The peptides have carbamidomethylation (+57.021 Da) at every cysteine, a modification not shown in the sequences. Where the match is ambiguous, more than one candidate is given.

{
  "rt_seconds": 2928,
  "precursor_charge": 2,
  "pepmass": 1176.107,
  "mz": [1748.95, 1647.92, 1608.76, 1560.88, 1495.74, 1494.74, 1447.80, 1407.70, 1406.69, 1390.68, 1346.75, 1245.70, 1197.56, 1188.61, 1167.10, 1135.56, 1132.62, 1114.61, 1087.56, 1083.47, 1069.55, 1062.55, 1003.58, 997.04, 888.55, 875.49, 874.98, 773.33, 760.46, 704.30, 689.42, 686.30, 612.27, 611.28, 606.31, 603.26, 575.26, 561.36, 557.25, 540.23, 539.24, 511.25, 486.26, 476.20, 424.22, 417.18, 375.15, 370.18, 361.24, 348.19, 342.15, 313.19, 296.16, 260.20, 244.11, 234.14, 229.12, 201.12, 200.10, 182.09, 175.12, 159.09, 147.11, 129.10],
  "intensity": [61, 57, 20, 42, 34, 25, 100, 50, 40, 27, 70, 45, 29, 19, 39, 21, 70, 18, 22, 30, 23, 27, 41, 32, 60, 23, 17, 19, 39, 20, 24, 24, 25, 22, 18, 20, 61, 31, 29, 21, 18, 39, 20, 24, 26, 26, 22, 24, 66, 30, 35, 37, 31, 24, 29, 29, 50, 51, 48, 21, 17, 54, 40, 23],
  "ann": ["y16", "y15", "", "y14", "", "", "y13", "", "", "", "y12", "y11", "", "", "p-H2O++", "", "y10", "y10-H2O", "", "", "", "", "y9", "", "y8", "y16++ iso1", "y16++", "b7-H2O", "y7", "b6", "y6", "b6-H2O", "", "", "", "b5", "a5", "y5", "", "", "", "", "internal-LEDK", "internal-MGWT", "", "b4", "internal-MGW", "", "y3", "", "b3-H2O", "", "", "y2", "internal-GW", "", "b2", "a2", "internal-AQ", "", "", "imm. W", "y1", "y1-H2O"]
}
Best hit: EVMGWTSLTTLEDKAQTVTLK (prob. 50%); else EVMGWTSLTTIEDKAQTVTLK (prob. 50%)
The sequence fits with Ile and with Leu.
Neutral mass: 2350.199 Da

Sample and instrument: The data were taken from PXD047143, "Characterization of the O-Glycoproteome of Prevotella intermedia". The sample is from Prevotella intermedia ATCC 25611 = DSM 20706. Recorded for this sample: strain: ATCC 25611. Protein cleavage by trypsin. The experiment used Orbitrap Fusion Lumos as its mass spectrometer.